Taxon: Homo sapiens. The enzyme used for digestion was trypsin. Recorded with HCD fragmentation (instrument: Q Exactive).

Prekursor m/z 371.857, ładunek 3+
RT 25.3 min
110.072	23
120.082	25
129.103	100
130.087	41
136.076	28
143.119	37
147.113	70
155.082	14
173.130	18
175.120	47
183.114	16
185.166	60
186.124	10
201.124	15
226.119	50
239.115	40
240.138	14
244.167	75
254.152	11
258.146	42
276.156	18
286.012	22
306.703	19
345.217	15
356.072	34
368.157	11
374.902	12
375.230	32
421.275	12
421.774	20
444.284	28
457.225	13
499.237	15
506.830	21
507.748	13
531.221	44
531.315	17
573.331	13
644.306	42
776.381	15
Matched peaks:
110.072	imm(H)
129.103	y1-H2O+
130.087	y1-NH3+
147.113	y1+
173.130	a2+
183.114	b2-H2O+
201.124	b2+
258.146	y2-H2O+
276.156	y2+
368.157	internal THE
375.230	y3+
457.225	y8++
499.237	y9-NH3++
507.748	y9++
776.381	y7+
Candidate peptides:
1. VTHEGNTVEK: 0.99
Formula: C46H76N14O18
Observed mass: 1112.549 Da
Order not shown by the fragments: E4-T7